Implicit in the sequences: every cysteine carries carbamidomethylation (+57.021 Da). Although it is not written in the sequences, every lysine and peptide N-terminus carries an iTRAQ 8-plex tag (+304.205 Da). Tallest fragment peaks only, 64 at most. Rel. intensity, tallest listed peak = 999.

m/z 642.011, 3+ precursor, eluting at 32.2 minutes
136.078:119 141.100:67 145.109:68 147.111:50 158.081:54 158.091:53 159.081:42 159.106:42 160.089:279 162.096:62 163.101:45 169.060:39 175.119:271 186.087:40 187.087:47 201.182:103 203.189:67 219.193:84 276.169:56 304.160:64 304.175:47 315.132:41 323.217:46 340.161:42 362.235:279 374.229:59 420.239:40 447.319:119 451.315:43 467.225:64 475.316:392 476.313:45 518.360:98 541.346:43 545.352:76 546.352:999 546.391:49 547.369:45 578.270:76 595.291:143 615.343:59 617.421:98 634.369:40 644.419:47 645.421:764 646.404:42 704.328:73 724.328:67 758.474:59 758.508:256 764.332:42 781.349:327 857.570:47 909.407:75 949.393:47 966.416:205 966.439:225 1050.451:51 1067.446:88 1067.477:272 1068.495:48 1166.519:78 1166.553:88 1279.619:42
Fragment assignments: 175.119 -> y1 +R | 304.160 -> y2 +E | 467.225 -> y3 +Y | 595.291 -> y4 +Q | 724.328 -> y5 +E | 781.349 -> y6 +G | 909.407 -> y7 +Q | 966.439 -> y8 +G | 1067.477 -> y9 +T | 1166.553 -> y10 +V | 1279.619 -> y11 +I | 362.235 -> b1 +G | 475.316 -> b2 +I | 546.352 -> b3 +A | 645.421 -> b4 +V | 758.508 -> b5 +I | 857.570 -> b6 +V | 158.091 -> y1-NH3 | 764.332 -> y6-NH3 | 949.393 -> y8-NH3 | 1050.451 -> y9-NH3 | 447.319 -> a2 | 518.360 -> a3 | 186.087 -> int GQ | 315.132 -> int QGE | 136.078 -> imm. Y
Shortlist:
1. GIAVIVTGQGEQYER (90%)
Mods: only the fixed ones | Elemental formula: C77[13C]7H138N23[15N]O27 | Bonds covered: 14 of 14 | Measured neutral mass: 1923.011 Da | Residues the ladder does not order: none

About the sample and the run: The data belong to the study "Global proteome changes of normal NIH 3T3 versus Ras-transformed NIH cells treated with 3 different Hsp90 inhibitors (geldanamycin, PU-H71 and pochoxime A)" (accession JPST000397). The origin of the sample is Mus musculus. Conditions of this sample: material: cultured fibroblast cells; time: 24 h treatment; medium: DMEM with 10% fetal bovine serum; mixed in run: normal NIH-3T3 and Ras-transformed NIH-3T3 cells treated with vehicle (DMSO), geldanamycin, PU-H71 or pochoxime A. Cleaved with trypsin. The peptides were measured on TripleTOF 5600.